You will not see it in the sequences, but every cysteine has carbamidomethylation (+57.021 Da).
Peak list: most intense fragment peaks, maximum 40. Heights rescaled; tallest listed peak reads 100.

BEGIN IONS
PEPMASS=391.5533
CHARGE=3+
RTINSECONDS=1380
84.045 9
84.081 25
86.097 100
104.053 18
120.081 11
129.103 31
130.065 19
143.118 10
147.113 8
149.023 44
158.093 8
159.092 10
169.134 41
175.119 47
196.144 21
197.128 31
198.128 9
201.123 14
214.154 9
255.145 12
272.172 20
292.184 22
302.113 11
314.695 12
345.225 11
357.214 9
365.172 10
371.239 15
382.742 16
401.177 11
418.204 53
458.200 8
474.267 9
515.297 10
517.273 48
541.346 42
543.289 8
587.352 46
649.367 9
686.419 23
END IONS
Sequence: IKDWILDNR, 0.95
Chemical formula: C53H85N15O15 | Theoretical neutral mass: 1171.6350 Da | Share of listed intensity explained: 30% | Bonds covered: 4 of 8 | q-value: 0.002 | Observed mass: 1171.638 Da | Stretches of unproven order: I1-D3, L6-N8
Peak annotations: 84.081 immonium K-NH3, 86.097 immonium L/I, 158.093 y1-NH3, 159.092 immonium W, 175.119 y1, 357.214 b3, 515.297 a4, 517.273 y4, 543.289 b4

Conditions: The digest was prepared with trypsin. Instrument = Q Exactive HF; fragmentation = HCD.